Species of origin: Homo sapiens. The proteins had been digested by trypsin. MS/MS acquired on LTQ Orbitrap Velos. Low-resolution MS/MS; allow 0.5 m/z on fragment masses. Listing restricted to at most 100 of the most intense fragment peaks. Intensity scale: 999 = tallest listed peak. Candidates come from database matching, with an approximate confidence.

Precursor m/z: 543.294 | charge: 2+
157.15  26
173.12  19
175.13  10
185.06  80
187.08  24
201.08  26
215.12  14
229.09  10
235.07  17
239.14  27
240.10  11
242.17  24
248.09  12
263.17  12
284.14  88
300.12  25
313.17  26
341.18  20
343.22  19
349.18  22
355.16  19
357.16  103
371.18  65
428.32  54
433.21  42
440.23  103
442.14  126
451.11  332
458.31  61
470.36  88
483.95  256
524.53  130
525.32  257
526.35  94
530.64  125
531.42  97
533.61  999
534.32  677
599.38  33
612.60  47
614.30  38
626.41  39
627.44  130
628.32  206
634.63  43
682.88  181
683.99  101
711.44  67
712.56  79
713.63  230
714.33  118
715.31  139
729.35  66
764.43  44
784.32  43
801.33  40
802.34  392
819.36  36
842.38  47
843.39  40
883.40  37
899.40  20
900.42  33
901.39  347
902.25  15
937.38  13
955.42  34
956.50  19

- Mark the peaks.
  300.12 = y2, 357.16 = y3, 470.36 = y4, 628.32 = y6, 715.31 = y7, 802.34 = y8, 901.39 = y9, 451.11 = y9 2+, 284.14 = b3, 371.18 = b4, 458.31 = b5, 729.35 = b8, 784.32 = y8-H2O, 442.14 = y9-H2O 2+, 440.23 = b5-H2O, 711.44 = b8-H2O, 157.15 = a2, 185.06 = y1 or b2, 534.32 = p-H2O 2+, 902.25 = y9 isotope

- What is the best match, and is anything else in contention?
  AIVSSGTLGDR[Label:13C(6)15N(4)] - high, 99%